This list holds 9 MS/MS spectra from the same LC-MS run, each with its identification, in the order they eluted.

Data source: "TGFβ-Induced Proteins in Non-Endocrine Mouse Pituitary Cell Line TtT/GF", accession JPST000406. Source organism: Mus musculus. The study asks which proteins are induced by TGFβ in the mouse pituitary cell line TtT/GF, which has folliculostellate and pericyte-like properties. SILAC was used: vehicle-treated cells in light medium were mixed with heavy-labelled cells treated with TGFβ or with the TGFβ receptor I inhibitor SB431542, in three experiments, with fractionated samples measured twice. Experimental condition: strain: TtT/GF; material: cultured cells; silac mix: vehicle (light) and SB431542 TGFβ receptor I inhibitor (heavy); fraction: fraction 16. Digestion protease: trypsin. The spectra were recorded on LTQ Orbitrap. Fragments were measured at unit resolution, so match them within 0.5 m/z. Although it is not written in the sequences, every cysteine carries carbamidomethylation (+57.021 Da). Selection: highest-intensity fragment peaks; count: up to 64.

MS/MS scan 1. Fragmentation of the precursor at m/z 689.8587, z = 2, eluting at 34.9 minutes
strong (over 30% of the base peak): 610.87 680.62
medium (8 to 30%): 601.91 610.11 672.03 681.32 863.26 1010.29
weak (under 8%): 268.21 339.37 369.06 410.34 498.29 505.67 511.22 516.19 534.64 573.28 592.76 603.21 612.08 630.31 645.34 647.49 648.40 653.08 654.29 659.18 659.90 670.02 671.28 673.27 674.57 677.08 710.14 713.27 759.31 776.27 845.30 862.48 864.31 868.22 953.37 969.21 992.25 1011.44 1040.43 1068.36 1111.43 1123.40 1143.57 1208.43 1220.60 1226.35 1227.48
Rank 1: ASPLFSQHTAADK[+6.0201]
Estimated confidence: almost certain
Competing matches: n/a
Mods: a heavy SILAC label on K13
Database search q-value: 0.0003
Annotation: 410.34 y4 | 498.29 b5-H2O | 505.67 y9^2 | 511.22 y5 | 516.19 b5 | 601.91 y11-H2O^2 | 610.87 y11^2 | 648.40 y6 | 654.29 y12^2 | 680.62 parent-H2O^2 | 776.27 y7 | 863.26 y8 | 864.31 y8 isotope | 868.22 b8 | 1010.29 y9 | 1011.44 y9 isotope | 1111.43 b11 | 1123.40 y10 | 1220.60 y11 | 1226.35 b12 | 1227.48 b12 isotope

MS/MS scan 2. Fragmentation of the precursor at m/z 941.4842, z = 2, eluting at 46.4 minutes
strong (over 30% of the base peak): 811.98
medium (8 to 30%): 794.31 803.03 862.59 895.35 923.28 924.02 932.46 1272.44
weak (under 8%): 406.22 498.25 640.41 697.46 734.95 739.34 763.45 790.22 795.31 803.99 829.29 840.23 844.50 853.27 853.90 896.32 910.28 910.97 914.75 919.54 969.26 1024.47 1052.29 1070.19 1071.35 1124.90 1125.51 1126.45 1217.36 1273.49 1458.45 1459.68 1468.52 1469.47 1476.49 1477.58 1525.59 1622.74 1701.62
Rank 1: GTTPGPVFTETPGPHPQR[+6.0201]
Estimated confidence: almost certain
Competing matches: n/a
Mods: a heavy SILAC label on R18
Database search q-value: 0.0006
Annotation: 406.22 y3 | 734.95 y13^2 | 763.45 y14^2 | 794.31 y7 | 795.31 y7 isotope | 803.03 y15-H2O^2 | 811.98 y15^2 | 853.27 y16-H2O^2 | 862.59 y16^2 | 895.35 y8 | 896.32 y8 isotope | 932.46 parent-H2O^2 | 1024.47 y9 | 1125.51 y10 | 1126.45 y10 isotope | 1272.44 y11 | 1273.49 y11 isotope | 1468.52 y13 | 1469.47 y13 isotope | 1476.49 b15 | 1477.58 b15 isotope

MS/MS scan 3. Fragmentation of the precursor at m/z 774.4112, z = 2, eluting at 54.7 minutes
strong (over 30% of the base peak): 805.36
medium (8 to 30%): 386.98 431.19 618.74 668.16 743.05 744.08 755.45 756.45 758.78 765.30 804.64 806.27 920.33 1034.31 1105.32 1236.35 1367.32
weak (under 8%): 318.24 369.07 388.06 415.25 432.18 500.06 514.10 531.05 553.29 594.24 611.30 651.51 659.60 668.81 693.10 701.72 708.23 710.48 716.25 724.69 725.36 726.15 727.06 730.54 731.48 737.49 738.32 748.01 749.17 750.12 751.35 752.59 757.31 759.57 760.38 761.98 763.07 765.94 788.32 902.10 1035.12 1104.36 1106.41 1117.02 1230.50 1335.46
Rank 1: VLVMANDPNYLHR[+6.0201]
Estimated confidence: almost certain
Competing matches: n/a
Mods: a heavy SILAC label on R13
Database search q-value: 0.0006
Annotation: 431.19 y3 | 514.10 b5 | 594.24 y4 | 618.74 y10^2 | 668.16 y11^2 | 708.23 y5 | 724.69 y12^2 | 726.15 b7-NH3 | 727.06 b7-NH3 isotope | 743.05 b7 | 744.08 b7 isotope | 765.30 parent-H2O^2 | 788.32 y6-NH3 | 805.36 y6 | 806.27 y6 isotope | 920.33 y7 | 1034.31 y8 | 1035.12 y8 isotope | 1105.32 y9 | 1106.41 y9 isotope | 1230.50 b11 | 1236.35 y10 | 1335.46 y11 | 1367.32 b12

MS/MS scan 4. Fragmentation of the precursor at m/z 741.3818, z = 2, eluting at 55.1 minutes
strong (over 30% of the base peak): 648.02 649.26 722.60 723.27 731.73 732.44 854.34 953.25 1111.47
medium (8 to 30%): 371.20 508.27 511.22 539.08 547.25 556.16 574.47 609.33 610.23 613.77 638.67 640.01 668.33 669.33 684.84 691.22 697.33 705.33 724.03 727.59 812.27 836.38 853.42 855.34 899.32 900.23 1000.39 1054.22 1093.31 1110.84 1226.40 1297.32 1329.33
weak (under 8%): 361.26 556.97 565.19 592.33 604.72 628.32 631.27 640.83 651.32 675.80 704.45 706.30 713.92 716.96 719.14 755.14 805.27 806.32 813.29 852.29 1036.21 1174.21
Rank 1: LAADGTVMNTFAHK[+6.0201]
Estimated confidence: almost certain
Competing matches: n/a
Mods: a heavy SILAC label on K14
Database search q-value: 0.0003
Annotation: 361.26 y3 | 371.20 b4 | 508.27 y4 | 511.22 b6-H2O | 556.16 y10^2 | 592.33 y5-NH3 | 604.72 y11-H2O^2 | 609.33 y5 | 610.23 b7-H2O | 613.77 y11^2 | 628.32 b7 | 649.26 y12^2 | 675.80 y13-H2O^2 | 684.84 y13^2 | 705.33 y6-H2O | 723.27 y6 | 732.44 parent-H2O^2 | 836.38 y7-H2O | 854.34 y7 | 953.25 y8 | 1054.22 y9 | 1111.47 y10 | 1226.40 y11 | 1297.32 y12 | 1329.33 b13

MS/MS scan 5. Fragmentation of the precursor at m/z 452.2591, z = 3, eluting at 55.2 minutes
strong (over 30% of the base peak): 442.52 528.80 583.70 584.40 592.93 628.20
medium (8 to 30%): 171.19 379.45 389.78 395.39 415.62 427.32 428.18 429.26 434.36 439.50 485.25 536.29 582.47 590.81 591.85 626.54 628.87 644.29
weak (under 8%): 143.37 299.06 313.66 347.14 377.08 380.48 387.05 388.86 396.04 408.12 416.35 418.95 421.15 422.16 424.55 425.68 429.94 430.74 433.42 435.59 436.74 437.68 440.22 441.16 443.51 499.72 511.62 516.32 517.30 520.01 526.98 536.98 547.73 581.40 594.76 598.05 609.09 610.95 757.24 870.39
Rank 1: VAQWLIQEPHK[+6.0201]
Estimated confidence: almost certain
Competing matches: n/a
Mods: a heavy SILAC label on K11
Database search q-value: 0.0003
Annotation: 171.19 b2 | 299.06 b3 | 379.45 y6^2 | 485.25 b4 | 516.32 y4 | 517.30 y4 isotope | 528.80 y8^2 | 592.93 y9^2 | 628.20 y10^2 | 644.29 y5 | 870.39 y7

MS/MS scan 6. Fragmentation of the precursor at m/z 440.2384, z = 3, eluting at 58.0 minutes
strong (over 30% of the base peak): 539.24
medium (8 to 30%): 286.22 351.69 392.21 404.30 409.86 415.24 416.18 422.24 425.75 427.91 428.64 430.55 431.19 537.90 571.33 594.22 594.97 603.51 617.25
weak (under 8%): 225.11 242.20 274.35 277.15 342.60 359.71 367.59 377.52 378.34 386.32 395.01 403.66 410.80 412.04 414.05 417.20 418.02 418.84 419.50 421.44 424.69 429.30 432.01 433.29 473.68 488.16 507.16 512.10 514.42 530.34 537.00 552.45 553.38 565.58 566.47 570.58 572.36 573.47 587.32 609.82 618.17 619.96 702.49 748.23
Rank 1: LQM[+15.9949]VEMPLAHK[+6.0201]
Estimated confidence: highly likely
Competing matches: n/a
Mods: oxidation on M3 and a heavy SILAC label on K11
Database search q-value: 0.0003
Annotation: 242.20 b2 | 286.22 y5^2 | 351.69 y6^2 | 416.18 y7^2 | 488.16 b4 | 539.24 y9^2 | 571.33 y5 | 572.36 y5 isotope | 603.51 y10^2 | 617.25 b5 | 618.17 b5 isotope | 702.49 y6 | 748.23 b6

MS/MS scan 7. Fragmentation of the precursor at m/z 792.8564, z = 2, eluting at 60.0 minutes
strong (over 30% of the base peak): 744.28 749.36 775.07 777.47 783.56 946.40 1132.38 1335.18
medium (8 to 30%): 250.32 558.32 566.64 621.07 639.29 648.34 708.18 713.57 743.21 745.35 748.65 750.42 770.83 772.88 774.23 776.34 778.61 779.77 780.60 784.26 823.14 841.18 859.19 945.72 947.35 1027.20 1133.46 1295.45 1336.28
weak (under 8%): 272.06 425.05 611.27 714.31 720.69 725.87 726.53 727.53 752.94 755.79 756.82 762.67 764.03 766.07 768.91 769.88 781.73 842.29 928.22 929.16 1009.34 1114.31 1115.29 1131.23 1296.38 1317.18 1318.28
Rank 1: GTMYWSDWGNHPK[+6.0201]
Estimated confidence: almost certain
Competing matches: n/a
Mods: a heavy SILAC label on K13
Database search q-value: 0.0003
Annotation: 250.32 y2 | 272.06 b3-H2O | 425.05 a4 | 558.32 y5 | 566.64 y9^2 | 611.27 a5 | 621.07 b5-H2O | 639.29 b5 | 648.34 y10^2 | 708.18 b6-H2O | 713.57 y11^2 | 744.28 y6 | 745.35 y6 isotope | 783.56 parent-H2O^2 | 823.14 b7-H2O | 841.18 b7 | 859.19 y7 | 928.22 y8-H2O | 929.16 y8-NH3 | 946.40 y8 | 947.35 y8 isotope | 1009.34 b8-H2O | 1027.20 b8 | 1114.31 y9-H2O | 1115.29 y9-NH3 | 1132.38 y9 | 1133.46 y9 isotope | 1295.45 y10 | 1296.38 y10 isotope | 1335.18 b11 | 1336.28 b11 isotope

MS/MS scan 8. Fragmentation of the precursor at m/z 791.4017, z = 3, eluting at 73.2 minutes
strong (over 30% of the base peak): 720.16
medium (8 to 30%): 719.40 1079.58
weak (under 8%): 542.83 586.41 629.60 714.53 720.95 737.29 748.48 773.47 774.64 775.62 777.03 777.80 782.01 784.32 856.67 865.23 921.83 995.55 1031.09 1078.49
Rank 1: DVPAFLQQSQSSGPGQAAVWHR[+6.0201]
Estimated confidence: highly likely
Competing matches: n/a
Mods: a heavy SILAC label on R22
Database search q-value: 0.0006
Annotation: 720.16 y20^3 | 921.83 y17^2 | 995.55 y18^2 | 1079.58 y20^2

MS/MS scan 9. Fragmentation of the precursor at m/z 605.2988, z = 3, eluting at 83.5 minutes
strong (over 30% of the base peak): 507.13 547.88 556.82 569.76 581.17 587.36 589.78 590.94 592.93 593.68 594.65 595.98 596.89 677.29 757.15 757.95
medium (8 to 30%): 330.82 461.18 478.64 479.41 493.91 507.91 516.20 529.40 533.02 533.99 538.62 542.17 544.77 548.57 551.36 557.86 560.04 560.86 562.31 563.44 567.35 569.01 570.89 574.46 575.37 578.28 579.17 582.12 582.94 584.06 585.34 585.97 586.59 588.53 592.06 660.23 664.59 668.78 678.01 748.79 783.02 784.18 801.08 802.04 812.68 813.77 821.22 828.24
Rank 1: GDQCQLVGPAQPSHWK[+6.0201]
Estimated confidence: almost certain
Competing matches: n/a
Mods: a heavy SILAC label on K16
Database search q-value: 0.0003
Annotation: 461.18 b4 | 507.13 y9^2 | 556.82 y10^2 | 660.23 y5 | 677.29 y12^2 | 757.15 y13^2